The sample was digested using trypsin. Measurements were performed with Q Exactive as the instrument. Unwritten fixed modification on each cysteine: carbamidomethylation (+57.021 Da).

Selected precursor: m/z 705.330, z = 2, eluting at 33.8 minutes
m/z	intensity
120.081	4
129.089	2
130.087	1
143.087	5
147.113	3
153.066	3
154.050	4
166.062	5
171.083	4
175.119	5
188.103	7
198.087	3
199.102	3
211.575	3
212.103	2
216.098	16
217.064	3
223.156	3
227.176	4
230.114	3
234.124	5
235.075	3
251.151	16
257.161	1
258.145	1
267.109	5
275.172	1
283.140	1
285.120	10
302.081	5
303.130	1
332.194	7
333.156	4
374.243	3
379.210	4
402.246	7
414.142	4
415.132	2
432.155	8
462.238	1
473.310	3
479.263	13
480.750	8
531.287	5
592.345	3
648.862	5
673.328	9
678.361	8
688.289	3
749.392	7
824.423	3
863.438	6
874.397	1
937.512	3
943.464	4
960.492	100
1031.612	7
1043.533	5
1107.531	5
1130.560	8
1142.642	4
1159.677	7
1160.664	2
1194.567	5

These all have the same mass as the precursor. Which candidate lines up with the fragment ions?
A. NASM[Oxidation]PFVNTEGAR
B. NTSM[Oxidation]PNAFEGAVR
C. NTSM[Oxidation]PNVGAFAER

B.

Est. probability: 99%
Peak assignments:
120.081  immonium F
175.119  y1
188.103  a2
198.087  b2-H2O
212.103  int. PN
216.098  b2
217.064  int. SM[Oxidation]-H2O
235.075  int. SM[Oxidation]
257.161  y2-NH3
283.140  int. PNA
285.120  b3-H2O
303.130  b3
333.156  int. NAF
402.246  y4
432.155  b4-H2O
480.750  y9(2+)
531.287  y5
673.328  precursor-CH4SO(2+)
678.361  y6
749.392  y7
863.438  y8
943.464  y9-NH3
960.492  y9
1043.533  y10-CH4SO
1107.531  y10
1130.560  y11-CH4SO
1194.567  y11
Probably mixed in: IHQSGSTLIVQVK [z=2] - y1 147.113, b2 251.151, y3 374.243, b3 379.210, y4 473.310, b8 824.423, b9 937.512, y10 1031.612, y11 1159.677